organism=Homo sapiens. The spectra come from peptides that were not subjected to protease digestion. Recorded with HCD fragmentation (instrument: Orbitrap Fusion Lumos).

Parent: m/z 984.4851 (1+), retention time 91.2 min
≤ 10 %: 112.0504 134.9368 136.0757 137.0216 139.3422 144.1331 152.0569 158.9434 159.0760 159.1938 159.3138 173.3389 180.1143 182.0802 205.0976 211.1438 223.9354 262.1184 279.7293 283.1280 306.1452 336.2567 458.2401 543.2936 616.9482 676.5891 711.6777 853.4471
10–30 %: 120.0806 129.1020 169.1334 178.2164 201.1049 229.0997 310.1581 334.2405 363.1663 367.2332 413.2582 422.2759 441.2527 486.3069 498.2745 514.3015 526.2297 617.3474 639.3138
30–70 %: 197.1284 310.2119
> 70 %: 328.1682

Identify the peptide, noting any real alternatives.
{"MPVLGFGTY": "almost certain"}

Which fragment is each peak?
182.0802 y1, 283.1280 y2, 853.4471 y8, 229.0997 b2, 328.1682 b3, 441.2527 b4, 498.2745 b5, 526.2297 y5-H2O, 639.3138 y6-H2O, 201.1049 a2, 413.2582 a4, 262.1184 int. GFG, 306.1452 int. FGT, 310.2119 int. PVL, 363.1663 int. GFGT, 367.2332 int. PVLG, 514.3015 int. PVLGF, 120.0806 Imm-F, 136.0757 Imm-Y